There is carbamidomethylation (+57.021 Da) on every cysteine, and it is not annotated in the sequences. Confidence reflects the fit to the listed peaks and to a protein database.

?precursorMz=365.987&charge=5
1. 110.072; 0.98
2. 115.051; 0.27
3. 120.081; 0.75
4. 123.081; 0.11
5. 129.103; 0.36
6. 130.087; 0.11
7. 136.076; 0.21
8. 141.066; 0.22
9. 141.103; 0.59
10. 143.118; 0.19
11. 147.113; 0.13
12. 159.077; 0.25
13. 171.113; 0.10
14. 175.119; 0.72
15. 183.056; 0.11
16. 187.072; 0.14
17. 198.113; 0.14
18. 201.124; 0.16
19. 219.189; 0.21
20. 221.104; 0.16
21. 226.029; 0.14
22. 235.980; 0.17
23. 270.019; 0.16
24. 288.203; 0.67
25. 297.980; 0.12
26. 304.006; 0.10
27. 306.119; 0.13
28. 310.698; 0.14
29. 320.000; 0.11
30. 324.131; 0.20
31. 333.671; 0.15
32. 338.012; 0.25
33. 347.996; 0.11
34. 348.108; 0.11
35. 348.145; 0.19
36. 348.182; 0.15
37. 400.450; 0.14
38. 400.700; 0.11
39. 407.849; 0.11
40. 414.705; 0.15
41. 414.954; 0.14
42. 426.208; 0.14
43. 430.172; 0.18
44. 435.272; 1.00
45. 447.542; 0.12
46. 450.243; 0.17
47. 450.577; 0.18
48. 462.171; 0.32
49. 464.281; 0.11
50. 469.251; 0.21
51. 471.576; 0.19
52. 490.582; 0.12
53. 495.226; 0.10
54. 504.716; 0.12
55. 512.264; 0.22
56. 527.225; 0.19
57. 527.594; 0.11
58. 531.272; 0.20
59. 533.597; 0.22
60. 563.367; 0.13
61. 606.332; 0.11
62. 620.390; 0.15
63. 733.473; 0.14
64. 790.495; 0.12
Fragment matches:
435.272	y3+
110.072	H immonium
120.081	F immonium
175.119	y1+
288.203	y2+
324.131	int(GEH)
348.145	b6-H2O++
143.118	a2+
306.119	int(GEH-H2O)
790.495	y5+
171.113	b2+
Sequences that fit:
- IGEHM[Oxidation]EEHGIK[GG]FIR [high]
Elemental formula: C79H124N24O24S; Explained intensity: 36%; Bonds covered: 5 of 13; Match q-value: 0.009; Order not shown by the fragments: I1-G2, E3-G9, I10-K11

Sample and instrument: Material from Homo sapiens was analysed. Conditions of this sample: strain: U2OS; material: cells; treatment: MG132 (proteasome inhibitor); dose: 10 µM; time: 4 h; medium: DMEM with 10% fetal bovine serum; extract: diGly (K-ε-GG) antibody enrichment; fraction: pool P2. enzyme=trypsin. For these measurements the instrument was Q Exactive and fragmentation was done by HCD.